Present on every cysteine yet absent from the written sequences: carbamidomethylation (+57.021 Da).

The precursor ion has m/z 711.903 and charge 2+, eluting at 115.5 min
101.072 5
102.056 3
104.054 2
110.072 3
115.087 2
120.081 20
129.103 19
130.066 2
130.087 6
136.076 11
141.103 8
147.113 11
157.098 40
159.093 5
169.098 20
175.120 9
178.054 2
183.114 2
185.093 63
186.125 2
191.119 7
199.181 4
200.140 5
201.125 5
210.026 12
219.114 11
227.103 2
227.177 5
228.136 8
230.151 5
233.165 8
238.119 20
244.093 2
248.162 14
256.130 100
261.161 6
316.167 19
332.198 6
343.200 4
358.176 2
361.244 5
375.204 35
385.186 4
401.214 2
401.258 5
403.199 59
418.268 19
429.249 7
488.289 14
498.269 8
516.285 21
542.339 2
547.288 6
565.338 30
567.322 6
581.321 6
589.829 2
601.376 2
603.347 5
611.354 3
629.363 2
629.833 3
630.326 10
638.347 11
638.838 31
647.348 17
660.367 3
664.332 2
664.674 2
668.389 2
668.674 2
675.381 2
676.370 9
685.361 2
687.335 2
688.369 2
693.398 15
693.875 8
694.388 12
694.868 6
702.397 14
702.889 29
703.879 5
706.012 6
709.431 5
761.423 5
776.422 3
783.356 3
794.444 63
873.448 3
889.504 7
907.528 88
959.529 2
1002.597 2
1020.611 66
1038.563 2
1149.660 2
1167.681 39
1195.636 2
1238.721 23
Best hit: SPAFILTQFGLTK, probability 0.99
Chemical formula: C68H107N15O18 | Calculated monoisotopic mass: 1421.7919 Da | Explained intensity: 76% | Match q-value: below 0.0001 | Precursor neutral mass: 1421.791 Da
Fragment matches: b3 256.130, y8 907.528, y9 1020.611, b2 185.093, y7 794.444, b4 403.199, a2 157.098, y10 1167.681, a4 375.204, y5 565.338, y11 1238.721, b5 516.285, Imm-F 120.081, internal-PA 169.098, b3-H2O 238.119, internal-PAF 316.167, y4 418.268, y1-H2O 129.103, y6 693.398, y2 248.162, a5 488.289, internal-AF 219.114, y1 147.113, y6-NH3 676.370, b5-H2O 498.269, internal-FI-CO 233.165, a3 228.136, internal-PA-CO 141.103, internal-PAFI 429.249, internal-AF-CO 191.119, internal-FI 261.161, internal-AFI 332.198, y1-NH3 130.087, Imm-Q 101.072, internal-IL 227.177, y3 361.244, y2-H2O 230.151, internal-IL-CO 199.181, internal-LTQ 343.200, b4-H2O 385.186, b6-H2O 611.354, internal-PAFIL 542.339, y10-H2O 1149.660, y12 2+ 668.389, a6 601.376, y9-H2O 1002.597, b6 629.363, y6-H2O 675.381

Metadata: Protein cleavage by trypsin. Acquired on Q Exactive.